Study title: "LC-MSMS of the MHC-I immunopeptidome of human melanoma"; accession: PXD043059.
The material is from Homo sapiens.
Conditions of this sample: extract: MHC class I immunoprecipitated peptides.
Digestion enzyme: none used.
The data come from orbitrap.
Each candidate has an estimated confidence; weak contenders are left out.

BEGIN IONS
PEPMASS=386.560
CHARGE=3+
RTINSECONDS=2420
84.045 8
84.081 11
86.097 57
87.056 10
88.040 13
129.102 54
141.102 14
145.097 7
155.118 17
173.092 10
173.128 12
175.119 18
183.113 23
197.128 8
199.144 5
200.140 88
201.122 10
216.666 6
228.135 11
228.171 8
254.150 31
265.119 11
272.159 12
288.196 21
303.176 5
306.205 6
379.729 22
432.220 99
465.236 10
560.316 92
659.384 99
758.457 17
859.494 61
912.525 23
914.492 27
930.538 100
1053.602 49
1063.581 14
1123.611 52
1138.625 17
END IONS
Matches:
1. NIATVVKGAER: 0.99
Modified residues: none
Formula: C49H88N16O16
Monoisotopic mass: 1156.6564 Da
Bonds covered: 7 of 10
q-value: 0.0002
From protein: Serine/threonine-protein kinase 32B (STK32B, Q9NY57)
Location: 166-176
Organism: Homo sapiens
Matched peaks: Imm-E-H2O 84.045; Imm-K-NH3 84.081; Imm-L/I 86.097; a1 87.056; AT-CO internal 145.097; AT internal 173.092; TV-CO internal 173.128; y1 175.119; TV-H2O internal 183.113; VV internal 199.144; a2 200.140; TV internal 201.122; b2 228.135; VK internal 228.171; ATV-H2O internal 254.150; ATV internal 272.159; y7^2 379.729; y4 432.220; y5 560.316; y6 659.384; y7 758.457; y8 859.494; y9-H2O 912.525; y9 930.538